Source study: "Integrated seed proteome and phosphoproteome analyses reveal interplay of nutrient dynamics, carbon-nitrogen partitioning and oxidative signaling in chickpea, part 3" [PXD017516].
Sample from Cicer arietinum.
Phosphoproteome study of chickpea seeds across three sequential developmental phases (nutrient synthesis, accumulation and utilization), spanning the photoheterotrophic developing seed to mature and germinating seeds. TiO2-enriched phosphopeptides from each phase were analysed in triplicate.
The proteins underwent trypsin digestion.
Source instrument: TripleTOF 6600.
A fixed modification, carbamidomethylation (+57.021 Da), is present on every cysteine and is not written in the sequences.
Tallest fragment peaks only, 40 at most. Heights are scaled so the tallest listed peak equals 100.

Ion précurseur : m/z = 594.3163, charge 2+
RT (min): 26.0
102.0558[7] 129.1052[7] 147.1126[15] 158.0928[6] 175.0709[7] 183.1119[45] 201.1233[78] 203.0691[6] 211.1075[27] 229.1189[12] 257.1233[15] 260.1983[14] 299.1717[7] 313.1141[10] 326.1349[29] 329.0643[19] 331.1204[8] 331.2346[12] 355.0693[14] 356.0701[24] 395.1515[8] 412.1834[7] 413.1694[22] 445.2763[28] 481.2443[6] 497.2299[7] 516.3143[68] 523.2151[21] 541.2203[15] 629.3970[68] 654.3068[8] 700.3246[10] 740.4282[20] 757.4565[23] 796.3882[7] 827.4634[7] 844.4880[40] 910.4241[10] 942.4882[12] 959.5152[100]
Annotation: 147.11 y1, 260.20 y2, 331.23 y3, 445.28 y4, 516.31 y5, 629.40 y6, 757.46 y7, 844.49 y8, 959.52 y9, 229.12 b2, 740.43 y7-NH3, 827.46 y8-NH3, 942.49 y9-NH3, 211.11 b2-H2O, 326.13 b3-H2O, 413.17 b4-H2O, 541.22 b5-H2O, 654.31 b6-H2O, 910.42 b9-H2O, 102.06 a1, 201.12 a2, 257.12 internal-ANA, 299.17 internal-LAN
Assignment: EVDSQLANALK [99%]
PTMs: none
Theoretical neutral mass: 1186.6194 Da
Precursor mass error: -1.1 ppm
Share of listed intensity explained: 75%
Cleavages seen: 9 of 10
Protein: acetyl-CoA carboxytransferase (LOC101514765, A0A1S2Z3T0)
Taxon: Cicer arietinum
Observed mass: 1186.618 Da